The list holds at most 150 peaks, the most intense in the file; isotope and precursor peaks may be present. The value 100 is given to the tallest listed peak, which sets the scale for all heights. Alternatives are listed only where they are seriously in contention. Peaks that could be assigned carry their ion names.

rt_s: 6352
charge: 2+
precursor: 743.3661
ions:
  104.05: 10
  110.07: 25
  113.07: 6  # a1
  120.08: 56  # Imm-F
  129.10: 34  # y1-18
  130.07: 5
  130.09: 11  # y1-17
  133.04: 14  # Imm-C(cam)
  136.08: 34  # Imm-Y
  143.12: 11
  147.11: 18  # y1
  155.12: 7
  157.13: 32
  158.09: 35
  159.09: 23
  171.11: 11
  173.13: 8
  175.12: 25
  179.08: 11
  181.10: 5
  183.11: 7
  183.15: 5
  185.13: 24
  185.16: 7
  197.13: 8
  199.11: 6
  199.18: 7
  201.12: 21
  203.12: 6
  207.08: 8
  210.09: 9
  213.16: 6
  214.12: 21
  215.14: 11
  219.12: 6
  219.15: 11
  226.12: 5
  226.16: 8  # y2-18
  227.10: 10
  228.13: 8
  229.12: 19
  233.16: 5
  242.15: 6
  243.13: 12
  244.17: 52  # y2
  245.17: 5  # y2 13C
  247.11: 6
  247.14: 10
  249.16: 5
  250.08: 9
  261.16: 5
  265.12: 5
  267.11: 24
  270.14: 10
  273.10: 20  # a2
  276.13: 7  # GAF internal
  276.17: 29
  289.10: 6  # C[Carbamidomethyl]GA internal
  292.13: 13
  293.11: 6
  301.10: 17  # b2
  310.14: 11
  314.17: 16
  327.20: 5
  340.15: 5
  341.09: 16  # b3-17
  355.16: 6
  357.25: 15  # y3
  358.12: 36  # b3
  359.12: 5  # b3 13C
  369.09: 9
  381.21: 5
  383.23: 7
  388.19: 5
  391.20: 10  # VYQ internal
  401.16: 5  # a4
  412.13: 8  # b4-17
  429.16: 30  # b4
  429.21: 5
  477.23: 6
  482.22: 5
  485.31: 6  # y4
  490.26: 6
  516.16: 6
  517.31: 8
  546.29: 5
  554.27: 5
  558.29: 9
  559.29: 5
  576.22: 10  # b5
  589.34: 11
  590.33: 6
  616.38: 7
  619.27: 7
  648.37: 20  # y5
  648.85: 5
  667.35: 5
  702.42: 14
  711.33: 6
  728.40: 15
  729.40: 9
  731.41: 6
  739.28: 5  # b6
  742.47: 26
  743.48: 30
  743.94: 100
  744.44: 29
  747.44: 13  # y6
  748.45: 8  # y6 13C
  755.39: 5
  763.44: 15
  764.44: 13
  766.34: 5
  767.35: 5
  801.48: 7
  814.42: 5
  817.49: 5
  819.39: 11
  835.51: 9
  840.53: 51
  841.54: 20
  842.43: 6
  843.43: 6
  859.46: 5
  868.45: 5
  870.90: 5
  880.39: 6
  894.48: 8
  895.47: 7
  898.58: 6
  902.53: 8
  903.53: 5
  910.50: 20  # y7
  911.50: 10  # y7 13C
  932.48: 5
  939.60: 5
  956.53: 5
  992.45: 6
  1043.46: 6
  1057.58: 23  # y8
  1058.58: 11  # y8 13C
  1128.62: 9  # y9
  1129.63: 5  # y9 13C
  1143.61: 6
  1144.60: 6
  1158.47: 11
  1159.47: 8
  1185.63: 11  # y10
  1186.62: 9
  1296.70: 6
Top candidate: [Delta:H(2)C(2)]-NC[Carbamidomethyl]GAFYVYQLPK [90%]
Calculated mass: 1484.7122 Da
Precursor mass error: +3.6 ppm
Explained intensity: 31%
Bonds covered: 10 of 11
Observed mass: 1484.718 Da
Order not shown by the fragments: N1-C2

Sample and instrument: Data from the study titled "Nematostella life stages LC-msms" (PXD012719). Sample organism: Nematostella vectensis. Enzymatic digestion was performed using trypsin. Instrument: Q Exactive; fragmentation: HCD.